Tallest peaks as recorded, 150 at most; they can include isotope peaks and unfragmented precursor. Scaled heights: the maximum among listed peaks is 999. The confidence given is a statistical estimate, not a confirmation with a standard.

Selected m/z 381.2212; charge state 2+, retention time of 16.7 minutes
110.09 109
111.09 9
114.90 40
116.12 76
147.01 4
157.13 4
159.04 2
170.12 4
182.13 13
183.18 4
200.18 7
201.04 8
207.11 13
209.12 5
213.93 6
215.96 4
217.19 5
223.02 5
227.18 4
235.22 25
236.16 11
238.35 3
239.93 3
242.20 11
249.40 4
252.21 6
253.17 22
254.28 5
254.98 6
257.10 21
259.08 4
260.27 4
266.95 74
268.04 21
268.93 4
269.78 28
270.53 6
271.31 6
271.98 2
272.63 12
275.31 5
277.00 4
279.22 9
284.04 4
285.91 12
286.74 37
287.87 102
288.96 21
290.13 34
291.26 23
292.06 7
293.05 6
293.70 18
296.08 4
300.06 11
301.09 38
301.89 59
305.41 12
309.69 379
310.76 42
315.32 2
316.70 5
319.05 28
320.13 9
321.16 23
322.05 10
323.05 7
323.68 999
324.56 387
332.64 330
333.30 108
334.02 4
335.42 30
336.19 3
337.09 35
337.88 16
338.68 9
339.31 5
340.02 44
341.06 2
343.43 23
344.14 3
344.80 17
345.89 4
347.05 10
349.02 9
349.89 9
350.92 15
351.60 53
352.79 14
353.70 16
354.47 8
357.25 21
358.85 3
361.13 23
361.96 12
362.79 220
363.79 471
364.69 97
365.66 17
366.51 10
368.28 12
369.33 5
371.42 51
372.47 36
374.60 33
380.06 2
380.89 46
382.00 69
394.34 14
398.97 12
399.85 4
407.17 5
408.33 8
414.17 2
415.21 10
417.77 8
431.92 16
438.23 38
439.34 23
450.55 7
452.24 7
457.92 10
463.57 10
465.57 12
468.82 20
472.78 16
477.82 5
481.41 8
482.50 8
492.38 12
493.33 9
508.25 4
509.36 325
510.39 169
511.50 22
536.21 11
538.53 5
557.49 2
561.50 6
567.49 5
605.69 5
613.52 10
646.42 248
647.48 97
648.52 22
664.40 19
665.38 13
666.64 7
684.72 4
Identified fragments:
116.12  y1 +P
438.23  b4
509.36  b5 +A
646.42  b6 +H
323.68  b6(2+)
235.22  y2-H2O
110.09  imm(H)
647.48  b6 iso1
Proposed sequence: RLPAAHP (leaning, 80%)

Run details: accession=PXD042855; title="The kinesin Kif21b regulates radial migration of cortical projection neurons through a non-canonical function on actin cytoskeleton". This sample is of Mus musculus origin. Sample details: material: brain cortex; time: embryonic day 18. The proteins were cleaved with trypsin. How were the spectra acquired? On Orbitrap Exploris 480, using CID. Fragment masses are of low resolution, good to about 0.5 m/z.